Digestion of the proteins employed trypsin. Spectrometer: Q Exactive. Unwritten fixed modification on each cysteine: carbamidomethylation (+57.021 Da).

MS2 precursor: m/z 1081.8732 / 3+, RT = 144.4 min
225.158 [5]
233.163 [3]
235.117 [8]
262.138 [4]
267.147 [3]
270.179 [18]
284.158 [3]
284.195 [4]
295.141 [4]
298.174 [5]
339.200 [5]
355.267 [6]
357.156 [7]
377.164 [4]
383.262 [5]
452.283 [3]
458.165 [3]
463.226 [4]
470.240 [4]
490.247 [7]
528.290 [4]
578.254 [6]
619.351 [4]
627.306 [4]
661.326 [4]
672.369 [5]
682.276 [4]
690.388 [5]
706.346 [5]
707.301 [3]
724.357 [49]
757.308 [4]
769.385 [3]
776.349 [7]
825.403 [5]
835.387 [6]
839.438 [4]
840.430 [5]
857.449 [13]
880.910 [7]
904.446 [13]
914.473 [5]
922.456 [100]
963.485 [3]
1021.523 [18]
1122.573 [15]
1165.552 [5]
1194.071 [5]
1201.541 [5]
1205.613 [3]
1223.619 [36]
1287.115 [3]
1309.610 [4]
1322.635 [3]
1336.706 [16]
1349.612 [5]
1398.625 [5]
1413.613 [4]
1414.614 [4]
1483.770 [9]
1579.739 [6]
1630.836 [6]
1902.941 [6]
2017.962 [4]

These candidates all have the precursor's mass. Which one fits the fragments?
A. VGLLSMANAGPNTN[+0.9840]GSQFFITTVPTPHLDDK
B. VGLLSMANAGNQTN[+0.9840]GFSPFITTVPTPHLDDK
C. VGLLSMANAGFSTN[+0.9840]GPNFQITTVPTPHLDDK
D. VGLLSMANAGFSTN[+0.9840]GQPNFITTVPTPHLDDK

A
b and y ions matched to peaks: 22 for A, 19 for B, 18 for C and 19 for D.

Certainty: good, 90%
Peak assignments: 262.138 [y2] | 377.164 [y3] | 490.247 [y4] | 627.306 [y5] | 724.357 [y6] | 825.403 [y7] | 922.456 [y8] | 1021.523 [y9] | 1122.573 [y10] | 1223.619 [y11] | 1336.706 [y12] | 1483.770 [y13] | 1630.836 [y14] | 1902.941 [y17] | 2017.962 [y18] | 1165.552 [y21^2] | 1194.071 [y22^2] | 270.179 [b3] | 383.262 [b4] | 672.369 [b7] | 857.449 [b9] | 914.473 [b10] | 706.346 [y6-18] | 904.446 [y8-18] | 1205.613 [y11-18] | 452.283 [b5-18] | 769.385 [b8-17] | 839.438 [b9-18] | 840.430 [b9-17] | 355.267 [a4] | 235.117 [int(PH)] | 267.147 [int(FF-28)] | 284.195 [int(GLL)] | 295.141 [int(FF)] | 298.174 [int(TVP)] | 463.226 [int(PHLD)] | 578.254 [int(PHLDD)] | 661.326 [int(PTPHLD)]